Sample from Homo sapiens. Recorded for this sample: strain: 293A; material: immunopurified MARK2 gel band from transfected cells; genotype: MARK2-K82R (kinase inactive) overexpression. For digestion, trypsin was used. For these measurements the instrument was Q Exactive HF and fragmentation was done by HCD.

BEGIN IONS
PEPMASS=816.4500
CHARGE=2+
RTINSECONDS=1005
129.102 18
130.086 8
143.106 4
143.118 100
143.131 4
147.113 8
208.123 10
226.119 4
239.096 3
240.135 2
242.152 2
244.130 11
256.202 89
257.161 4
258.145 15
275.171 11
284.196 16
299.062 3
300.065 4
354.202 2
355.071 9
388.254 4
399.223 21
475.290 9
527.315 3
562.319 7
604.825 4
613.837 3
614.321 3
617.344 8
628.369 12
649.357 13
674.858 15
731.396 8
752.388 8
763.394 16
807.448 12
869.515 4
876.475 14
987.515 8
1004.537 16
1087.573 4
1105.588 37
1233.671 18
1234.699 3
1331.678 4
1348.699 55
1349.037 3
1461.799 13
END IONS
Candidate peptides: {"[+57.0215]-IIDKTQLNSSSLQK": 0.70}
Labelled peaks:
- y1-H2O+, 129.102
- y1-NH3+, 130.086
- a1+, 143.118
- y1+, 147.113
- int DK, 244.130
- a2+, 256.202
- y2-H2O+, 257.161
- y2-NH3+, 258.145
- y2+, 275.171
- b2+, 284.196
- y3+, 388.254
- b3+, 399.223
- y4+, 475.290
- b4+, 527.315
- y5+, 562.319
- b11-NH3++, 614.321
- y11++, 617.344
- b5+, 628.369
- y6+, 649.357
- y12++, 674.858
- y13++, 731.396
- y7+, 763.394
- p-H2O++, 807.448
- b7+, 869.515
- y8+, 876.475
- y9-NH3+, 987.515
- y9+, 1004.537
- y10-H2O+, 1087.573
- y10+, 1105.588
- y11+, 1233.671
- y12-NH3+, 1331.678
- y12+, 1348.699
- y13+, 1461.799